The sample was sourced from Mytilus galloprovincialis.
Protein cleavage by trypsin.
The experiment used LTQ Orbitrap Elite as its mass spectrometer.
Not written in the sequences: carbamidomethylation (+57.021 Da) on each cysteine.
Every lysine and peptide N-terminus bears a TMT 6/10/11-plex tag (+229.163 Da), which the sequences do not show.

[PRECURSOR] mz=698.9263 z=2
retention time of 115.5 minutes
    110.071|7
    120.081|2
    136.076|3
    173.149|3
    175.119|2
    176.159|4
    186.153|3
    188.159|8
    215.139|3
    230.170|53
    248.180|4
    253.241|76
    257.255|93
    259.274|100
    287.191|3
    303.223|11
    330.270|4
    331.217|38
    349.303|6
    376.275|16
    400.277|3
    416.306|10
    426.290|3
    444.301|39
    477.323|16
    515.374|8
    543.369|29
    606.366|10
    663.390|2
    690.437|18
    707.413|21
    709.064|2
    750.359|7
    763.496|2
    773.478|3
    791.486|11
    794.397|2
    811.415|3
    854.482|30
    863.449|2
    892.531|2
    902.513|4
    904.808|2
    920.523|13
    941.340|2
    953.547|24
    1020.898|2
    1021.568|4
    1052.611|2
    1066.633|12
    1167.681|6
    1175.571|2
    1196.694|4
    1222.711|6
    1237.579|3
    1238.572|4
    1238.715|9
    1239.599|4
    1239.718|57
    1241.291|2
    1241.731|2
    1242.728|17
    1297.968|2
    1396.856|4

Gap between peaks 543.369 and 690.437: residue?
Difference 147.068, in line with phenylalanine (F) (residue mass 147.068).

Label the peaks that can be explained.
ion	m/z
y1 +K	376.275
y2 +T	477.323
y3 +E	606.366
y4 +T	707.413
y5 +F	854.482
y6 +V	953.547
y7 +I	1066.633
b1 +T	331.217
b2 +I	444.301
b3 +V	543.369
b4 +F	690.437
b5 +T	791.486
b6 +E	920.523
b7 +T	1021.568
b2-H2O	426.290
b5-H2O	773.478
b6-H2O	902.513
a1	303.223
a2	416.306
a3	515.374
a6	892.531
F immonium	120.081
intact tag	230.170

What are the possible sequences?
TIVFTETK
How sure: confident, 99%